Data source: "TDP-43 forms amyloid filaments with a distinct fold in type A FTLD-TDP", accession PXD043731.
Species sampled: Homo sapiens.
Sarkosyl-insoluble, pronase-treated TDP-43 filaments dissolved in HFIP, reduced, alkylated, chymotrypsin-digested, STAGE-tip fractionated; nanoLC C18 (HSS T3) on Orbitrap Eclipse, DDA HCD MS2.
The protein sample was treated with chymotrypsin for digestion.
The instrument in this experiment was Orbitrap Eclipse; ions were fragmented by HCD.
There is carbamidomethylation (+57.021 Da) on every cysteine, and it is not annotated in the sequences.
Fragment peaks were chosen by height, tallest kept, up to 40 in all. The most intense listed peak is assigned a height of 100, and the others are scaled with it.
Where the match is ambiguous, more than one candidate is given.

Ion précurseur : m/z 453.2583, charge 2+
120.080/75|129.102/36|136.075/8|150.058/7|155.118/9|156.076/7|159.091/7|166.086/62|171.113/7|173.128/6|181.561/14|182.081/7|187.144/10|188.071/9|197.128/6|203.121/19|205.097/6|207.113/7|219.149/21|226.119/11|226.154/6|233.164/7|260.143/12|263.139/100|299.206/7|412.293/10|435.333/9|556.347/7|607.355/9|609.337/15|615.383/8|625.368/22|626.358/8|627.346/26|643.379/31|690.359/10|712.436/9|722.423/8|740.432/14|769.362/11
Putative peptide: KAVLGSSPF - 99%
Modifications: none
Calculated monoisotopic mass: 904.5018 Da
Precursor error: +0.3 ppm
Matched intensity: 56%
Bonds covered: 5 of 8
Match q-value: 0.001
Termini: one end was not made by the enzyme
What each peak is:
y2	263.139
imm F	120.080
y1	166.086
b7	643.379
b7-H2O	625.368
b8	740.432
b4	412.293
a8	712.436
b7-NH3	626.358
a7	615.383
b8-H2O	722.423
b6	556.347
AV internal	171.113
b3	299.206
b5-H2O^2	226.154